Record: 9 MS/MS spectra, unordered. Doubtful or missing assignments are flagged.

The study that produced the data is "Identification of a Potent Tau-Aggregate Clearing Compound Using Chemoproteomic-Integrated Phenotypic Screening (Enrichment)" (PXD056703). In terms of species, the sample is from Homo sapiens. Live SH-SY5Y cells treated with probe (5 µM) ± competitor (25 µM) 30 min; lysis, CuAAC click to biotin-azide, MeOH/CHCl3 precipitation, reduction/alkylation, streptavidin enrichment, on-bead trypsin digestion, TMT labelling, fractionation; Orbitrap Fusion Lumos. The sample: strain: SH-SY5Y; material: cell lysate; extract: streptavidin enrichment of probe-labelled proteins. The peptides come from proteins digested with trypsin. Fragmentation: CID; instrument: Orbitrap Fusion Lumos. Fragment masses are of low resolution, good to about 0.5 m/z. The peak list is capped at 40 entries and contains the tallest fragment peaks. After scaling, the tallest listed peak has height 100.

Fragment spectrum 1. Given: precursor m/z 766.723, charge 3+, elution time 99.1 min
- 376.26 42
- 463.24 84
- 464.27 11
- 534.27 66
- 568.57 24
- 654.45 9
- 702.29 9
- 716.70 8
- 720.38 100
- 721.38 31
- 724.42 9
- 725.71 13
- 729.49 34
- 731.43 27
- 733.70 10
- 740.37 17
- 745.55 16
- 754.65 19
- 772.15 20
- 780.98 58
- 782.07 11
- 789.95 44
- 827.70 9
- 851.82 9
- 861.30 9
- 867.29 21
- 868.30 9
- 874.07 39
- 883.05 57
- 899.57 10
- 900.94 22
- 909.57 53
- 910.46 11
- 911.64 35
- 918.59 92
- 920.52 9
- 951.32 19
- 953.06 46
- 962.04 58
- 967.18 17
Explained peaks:
- y1 +K(+229.16), 376.26
- y2 +S, 463.24
- y3 +A, 534.27
- y4 +W, 720.38
- y6 +TV, 920.52
- b11 2+, 654.45
- b13 2+ +AT, 740.37
- b14 2+ +V, 789.95
- b15 2+ +W, 883.05
- b16 2+ +A, 918.59
- b17 2+ +S, 962.04
- y4-H2O, 702.29
- b13-H2O 2+, 731.43
- b14-H2O 2+, 780.98
- b16-H2O 2+, 909.57
- b17-H2O 2+, 953.06
- y2 M+1, 464.27
- y4 M+1, 721.38
Candidate: LFTAHNNMTNYATVWASK(+229.16)
Confidence: 90%

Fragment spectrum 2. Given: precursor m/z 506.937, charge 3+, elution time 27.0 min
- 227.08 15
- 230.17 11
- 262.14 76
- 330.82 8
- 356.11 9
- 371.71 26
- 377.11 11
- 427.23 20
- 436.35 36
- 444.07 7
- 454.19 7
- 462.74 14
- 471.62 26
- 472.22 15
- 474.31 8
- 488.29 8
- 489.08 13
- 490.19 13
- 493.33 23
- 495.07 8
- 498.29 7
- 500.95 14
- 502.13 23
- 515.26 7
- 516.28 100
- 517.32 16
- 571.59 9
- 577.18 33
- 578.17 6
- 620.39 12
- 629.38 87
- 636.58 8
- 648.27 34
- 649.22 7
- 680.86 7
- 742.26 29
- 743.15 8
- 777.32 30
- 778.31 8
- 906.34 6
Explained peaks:
- y2 +SR, 262.14
- y3 +D, 377.11
- y4 +L, 490.19
- y5 +S, 577.18
- y6 +A, 648.27
- y7 +E, 777.32
- y8 +E, 906.34
- y9 2+ +P, 502.13
- y10 2+ +K(+229.16), 680.86
- b3 +TGK(+229.16), 516.28
- b5 +PE, 742.26
- b5 2+, 371.71
- b6 2+ +E, 436.35
- b7 2+ +A, 471.62
- b8 2+ +S, 515.26
- b9 2+ +L, 571.59
- b10 2+ +D, 629.38
- y9-H2O 2+, 493.33
- b3-H2O, 498.29
- b6-H2O 2+, 427.23
- b7-H2O 2+, 462.74
- b10-H2O 2+, 620.39
- a3, 488.29
- prec-H2O 3+, 500.95
- b3 M+1, 517.32
- y5 M+1, 578.17
- y6 M+1, 649.22
- b5 M+1, 743.15
- y7 M+1, 778.31
Candidate: TGK(+229.16)PEEASLDSR
Confidence: 99%

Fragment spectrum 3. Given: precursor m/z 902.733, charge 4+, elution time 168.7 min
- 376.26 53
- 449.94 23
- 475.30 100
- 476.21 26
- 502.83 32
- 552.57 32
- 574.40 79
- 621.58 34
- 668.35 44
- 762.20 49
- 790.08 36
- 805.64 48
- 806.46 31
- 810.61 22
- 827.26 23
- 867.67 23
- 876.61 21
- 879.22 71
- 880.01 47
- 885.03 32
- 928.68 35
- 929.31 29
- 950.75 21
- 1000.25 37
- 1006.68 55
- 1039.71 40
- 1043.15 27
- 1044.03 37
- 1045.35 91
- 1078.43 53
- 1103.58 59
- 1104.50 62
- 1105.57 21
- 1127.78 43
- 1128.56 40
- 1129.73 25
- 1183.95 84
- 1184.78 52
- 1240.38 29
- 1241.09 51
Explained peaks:
- y1 +K(+229.16), 376.26
- y2 +V, 475.30
- y3 +V, 574.40
- y6 2+ +PNL, 449.94
- y9 2+ +IDD, 621.58
- y14 2+, 876.61
- y18 2+, 1127.78
- b8, 1103.58
- b14 2+, 928.68
- b16 2+ +DN, 1043.15
- b19 2+ +PAI, 1183.95
- b20 2+ +I, 1240.38
- y14-H2O 2+, 867.67
- y2 M+1, 476.21
Candidate: (+229.16)-DAFLEQAVSYQQFVDNPAIIDDPNLVVK(+229.16) selected as M+1
Confidence: 90%

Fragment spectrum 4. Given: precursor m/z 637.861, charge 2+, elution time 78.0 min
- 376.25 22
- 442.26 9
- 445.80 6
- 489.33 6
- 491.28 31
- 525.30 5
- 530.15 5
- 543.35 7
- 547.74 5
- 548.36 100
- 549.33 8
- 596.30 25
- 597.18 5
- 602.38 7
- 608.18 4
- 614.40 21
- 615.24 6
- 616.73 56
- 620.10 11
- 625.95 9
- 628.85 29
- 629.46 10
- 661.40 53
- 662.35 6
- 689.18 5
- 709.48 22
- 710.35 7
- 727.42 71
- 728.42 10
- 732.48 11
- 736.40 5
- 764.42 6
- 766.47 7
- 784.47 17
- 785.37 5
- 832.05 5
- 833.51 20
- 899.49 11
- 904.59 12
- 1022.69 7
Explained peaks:
- y1 +K(+229.16), 376.25
- y2 +D, 491.28
- y3 +G, 548.36
- y4 +L, 661.40
- y5 +A, 732.48
- y6 +T, 833.51
- y7 +A, 904.59
- b5, 442.26
- b6 +T, 543.35
- b7 +A, 614.40
- b8 +L, 727.42
- b9 +G, 784.47
- b10 +D, 899.49
- b6-H2O, 525.30
- b7-H2O, 596.30
- b8-H2O, 709.48
- b9-H2O, 766.47
- prec-H2O 2+, 628.85
- y3 M+1, 549.33
- b7-H2O M+1, 597.18
- b7 M+1, 615.24
- y4 M+1, 662.35
- b8-H2O M+1, 710.35
- b8 M+1, 728.42
- b9 M+1, 785.37
Candidate: DAALATALGDK(+229.16)
Confidence: 99%

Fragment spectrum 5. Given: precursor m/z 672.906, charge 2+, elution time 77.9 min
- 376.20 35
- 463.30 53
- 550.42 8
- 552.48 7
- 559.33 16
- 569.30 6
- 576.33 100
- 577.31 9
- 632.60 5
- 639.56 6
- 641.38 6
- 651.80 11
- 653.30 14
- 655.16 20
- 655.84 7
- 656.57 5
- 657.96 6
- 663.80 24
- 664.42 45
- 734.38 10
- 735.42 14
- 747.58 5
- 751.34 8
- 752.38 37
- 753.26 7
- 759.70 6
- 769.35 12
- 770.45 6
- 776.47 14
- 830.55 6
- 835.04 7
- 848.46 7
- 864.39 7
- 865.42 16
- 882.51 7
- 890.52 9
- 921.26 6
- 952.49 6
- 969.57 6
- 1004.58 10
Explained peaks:
- y1 +K(+229.16), 376.20
- y2 +S, 463.30
- y3 +L, 576.33
- y5 +TV, 776.47
- y6 +N, 890.52
- y7 +N, 1004.58
- b5, 569.30
- b7 +TV, 769.35
- b8 +L, 882.51
- b9 +S, 969.57
- b6-NH3, 653.30
- b7-H2O, 751.34
- b7-NH3, 752.38
- b8-H2O, 864.39
- b8-NH3, 865.42
- b9-NH3, 952.49
- y3-NH3 or y8 2+, 559.33
- prec-H2O 2+, 663.80
- y3 M+1, 577.31
- b7-NH3 M+1, 753.26
- b7 M+1, 770.45
Candidate: LNLNNTVLSK(+229.16)
Confidence: 99%

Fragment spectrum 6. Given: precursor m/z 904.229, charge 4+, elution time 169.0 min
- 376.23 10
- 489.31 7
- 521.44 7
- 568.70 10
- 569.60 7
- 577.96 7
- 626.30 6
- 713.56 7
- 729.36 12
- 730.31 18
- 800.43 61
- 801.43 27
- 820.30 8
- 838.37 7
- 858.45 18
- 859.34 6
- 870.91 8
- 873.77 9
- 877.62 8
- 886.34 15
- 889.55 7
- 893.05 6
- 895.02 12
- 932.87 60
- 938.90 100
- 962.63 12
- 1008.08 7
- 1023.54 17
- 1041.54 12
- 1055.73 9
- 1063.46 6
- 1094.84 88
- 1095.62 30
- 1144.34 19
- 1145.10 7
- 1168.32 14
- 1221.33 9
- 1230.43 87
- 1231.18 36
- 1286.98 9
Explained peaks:
- y16 2+, 1094.84
- y16 3+, 730.31
- y17 2+ +V, 1144.34
- y19 2+ +N(+0.98)G, 1230.43
- y20 2+ +I, 1286.98
- y20 3+, 858.45
- b5, 729.36
- b6 +A, 800.43
- b9 +PGS, 1041.54
- b10 2+ +I, 577.96
- b13 2+ +N(+0.98)GV, 713.56
- y19-H2O 2+, 1221.33
- b9-H2O, 1023.54
- y13 2+ or y23-H2O 3+, 932.87
- b6 M+1, 801.43
Candidate: (+229.16)-GVDLDAPGSIN(+0.98)GVPLLEVDLDSFEDK(+229.16)PWR selected as M+1
Confidence: 80%
Lower-ranked matches: (+229.16)-GVDLDAPGSINGVPLLEVDLDSFEDK(+229.16)PWR selected as M+2, 10%

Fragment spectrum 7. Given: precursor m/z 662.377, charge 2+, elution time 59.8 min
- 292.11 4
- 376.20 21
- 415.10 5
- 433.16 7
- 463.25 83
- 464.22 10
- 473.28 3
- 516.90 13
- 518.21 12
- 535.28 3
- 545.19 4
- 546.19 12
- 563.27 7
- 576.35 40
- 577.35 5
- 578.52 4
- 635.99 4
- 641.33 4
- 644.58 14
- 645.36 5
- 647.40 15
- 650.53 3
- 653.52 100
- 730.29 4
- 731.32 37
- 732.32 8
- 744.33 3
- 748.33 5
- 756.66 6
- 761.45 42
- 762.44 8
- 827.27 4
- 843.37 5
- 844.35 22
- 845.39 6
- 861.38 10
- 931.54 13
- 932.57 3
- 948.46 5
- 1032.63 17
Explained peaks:
- y1 +K(+229.16), 376.20
- y2 +S, 463.25
- y3 +I, 576.35
- y4 +A, 647.40
- y5 +N, 761.45
- y7 +GI, 931.54
- y8 +T, 1032.63
- y8 2+, 516.90
- b2 +QY, 292.11
- b5 +TGI, 563.27
- b7 +NA, 748.33
- b8 +I, 861.38
- b9 +S, 948.46
- y5-NH3, 744.33
- b4-NH3, 433.16
- b5-H2O, 545.19
- b5-NH3, 546.19
- b7-H2O, 730.29
- b7-NH3, 731.32
- b8-H2O, 843.37
- b8-NH3, 844.35
- a5, 535.28
- prec-H2O 2+, 653.52
- y2 M+1, 464.22
- y3 M+1, 577.35
- b7-NH3 M+1, 732.32
- y5 M+1, 762.44
- b8-NH3 M+1, 845.39
- y7 M+1, 932.57
Candidate: QYTGINAISK(+229.16)
Confidence: 99%

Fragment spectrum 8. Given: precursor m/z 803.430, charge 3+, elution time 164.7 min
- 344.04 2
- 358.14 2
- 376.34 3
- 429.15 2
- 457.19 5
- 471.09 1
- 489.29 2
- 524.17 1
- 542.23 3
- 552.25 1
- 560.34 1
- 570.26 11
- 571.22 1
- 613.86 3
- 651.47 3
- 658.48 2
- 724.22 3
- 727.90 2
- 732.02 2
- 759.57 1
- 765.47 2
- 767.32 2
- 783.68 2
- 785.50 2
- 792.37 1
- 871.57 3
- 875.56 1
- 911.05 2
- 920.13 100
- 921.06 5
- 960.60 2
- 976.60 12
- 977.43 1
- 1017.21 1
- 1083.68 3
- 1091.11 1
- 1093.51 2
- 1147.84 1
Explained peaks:
- y1 +K(+229.16), 376.34
- y10 2+, 724.22
- y13 2+ +PFF, 920.13
- y13 3+, 613.86
- y14 2+ +L, 976.60
- y14 3+, 651.47
- y16 2+ +DV, 1083.68
- b3 +IED, 358.14
- b4 +V, 457.19
- b5 +L, 570.26
- a5, 542.23
- b5 M+1, 571.22
Candidate: IEDVLPFFPDFVTIDHFK(+229.16)
Confidence: 90%

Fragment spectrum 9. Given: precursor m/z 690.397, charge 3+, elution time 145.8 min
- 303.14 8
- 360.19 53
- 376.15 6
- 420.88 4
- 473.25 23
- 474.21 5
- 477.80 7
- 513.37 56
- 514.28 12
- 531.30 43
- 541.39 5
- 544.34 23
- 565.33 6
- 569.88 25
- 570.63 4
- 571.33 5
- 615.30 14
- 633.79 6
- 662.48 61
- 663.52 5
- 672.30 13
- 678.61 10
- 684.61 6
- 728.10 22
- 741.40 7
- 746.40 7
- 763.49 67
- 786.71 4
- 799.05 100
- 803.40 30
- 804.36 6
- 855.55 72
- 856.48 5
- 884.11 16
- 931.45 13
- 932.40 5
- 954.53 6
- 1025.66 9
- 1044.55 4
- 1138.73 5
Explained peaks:
- y2 +QR, 303.14
- y3 +G, 360.19
- y4 +I, 473.25
- y5 +A, 544.34
- y6 +A, 615.30
- y7 +M, 746.40
- y8 +G, 803.40
- y9 +Q, 931.45
- y10 +L, 1044.55
- b3 +(+229.16)-VLV, 541.39
- b5 +AE, 741.40
- b7 +VN, 954.53
- b7 2+, 477.80
- b8 +A, 1025.66
- b9 +L, 1138.73
- b9 2+, 569.88
- b10 2+ +Q, 633.79
- b11 2+ +G, 662.48
- b12 2+ +M, 728.10
- b13 2+ +A, 763.49
- b14 2+ +A, 799.05
- b15 2+ +I, 855.55
- b16 2+ +G, 884.11
- a3, 513.37
- y4 M+1, 474.21
- y8 M+1, 804.36
- y9 M+1, 932.40
Candidate: (+229.16)-VLVAEVNALQGMAAIGQR
Confidence: 99%